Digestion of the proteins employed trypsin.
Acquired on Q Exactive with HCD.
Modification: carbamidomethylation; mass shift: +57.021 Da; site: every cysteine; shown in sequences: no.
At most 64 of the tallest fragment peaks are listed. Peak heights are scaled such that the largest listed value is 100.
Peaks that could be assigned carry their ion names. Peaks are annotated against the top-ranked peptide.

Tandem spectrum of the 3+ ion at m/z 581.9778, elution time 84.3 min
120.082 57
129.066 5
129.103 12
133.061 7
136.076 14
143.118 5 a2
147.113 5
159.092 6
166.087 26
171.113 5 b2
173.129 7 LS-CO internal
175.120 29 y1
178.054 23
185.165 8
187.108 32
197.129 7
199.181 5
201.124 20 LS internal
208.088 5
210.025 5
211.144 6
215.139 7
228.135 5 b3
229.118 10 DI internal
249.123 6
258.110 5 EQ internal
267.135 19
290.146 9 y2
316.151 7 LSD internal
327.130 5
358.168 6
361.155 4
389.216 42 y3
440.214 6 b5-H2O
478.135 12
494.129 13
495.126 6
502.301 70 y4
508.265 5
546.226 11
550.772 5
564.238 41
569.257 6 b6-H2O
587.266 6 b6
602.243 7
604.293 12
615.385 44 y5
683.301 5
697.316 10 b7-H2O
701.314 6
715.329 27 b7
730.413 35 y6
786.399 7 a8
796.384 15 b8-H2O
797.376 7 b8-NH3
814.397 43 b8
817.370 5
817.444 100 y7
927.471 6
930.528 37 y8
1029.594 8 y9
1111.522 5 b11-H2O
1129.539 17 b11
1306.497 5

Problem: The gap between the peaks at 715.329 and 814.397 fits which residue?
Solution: The difference is 99.068, which corresponds to valine (V), residue mass 99.068.

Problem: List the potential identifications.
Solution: IGGTEEQVLSDILVDR 0.99

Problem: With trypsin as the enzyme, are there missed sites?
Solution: The peptide contains none.

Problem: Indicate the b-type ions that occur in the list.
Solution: b2, b3, b6, b7, b8 and b11.

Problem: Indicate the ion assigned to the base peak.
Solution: m/z 817.444 is y7: the last 7 residues (SDILVDR), charge 1+.